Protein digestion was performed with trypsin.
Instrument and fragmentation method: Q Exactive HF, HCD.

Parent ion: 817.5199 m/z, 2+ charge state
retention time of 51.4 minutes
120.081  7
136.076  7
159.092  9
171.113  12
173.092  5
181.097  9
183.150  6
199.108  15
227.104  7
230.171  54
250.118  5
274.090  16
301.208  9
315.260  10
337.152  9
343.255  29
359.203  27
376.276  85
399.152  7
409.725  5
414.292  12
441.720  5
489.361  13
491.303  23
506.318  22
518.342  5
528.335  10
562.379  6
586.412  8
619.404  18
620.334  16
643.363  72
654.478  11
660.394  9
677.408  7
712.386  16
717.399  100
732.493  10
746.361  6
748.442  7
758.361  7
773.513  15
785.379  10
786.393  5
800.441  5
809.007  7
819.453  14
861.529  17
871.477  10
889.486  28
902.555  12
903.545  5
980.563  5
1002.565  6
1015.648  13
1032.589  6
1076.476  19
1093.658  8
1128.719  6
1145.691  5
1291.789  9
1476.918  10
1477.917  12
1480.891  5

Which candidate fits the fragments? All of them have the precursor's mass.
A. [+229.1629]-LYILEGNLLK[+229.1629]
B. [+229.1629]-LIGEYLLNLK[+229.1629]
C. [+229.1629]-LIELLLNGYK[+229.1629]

The answer is A. Matches (b and y ions) = 14 for A, 5 for B and 3 for C.

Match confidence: 99%
Labelled peaks: 136.076 is immonium Y | 230.171 is cleaved tag | 315.260 is a1 | 343.255 is b1 | 376.276 is y1 | 489.361 is y2 | 506.318 is b2 | 619.404 is b3 | 732.493 is b4 | 773.513 is y5 | 809.007 is p-NH3²⁺ | 861.529 is b5 | 902.555 is y6 | 1015.648 is y7 | 1032.589 is b7 | 1128.719 is y8 | 1145.691 is b8 | 1291.789 is y9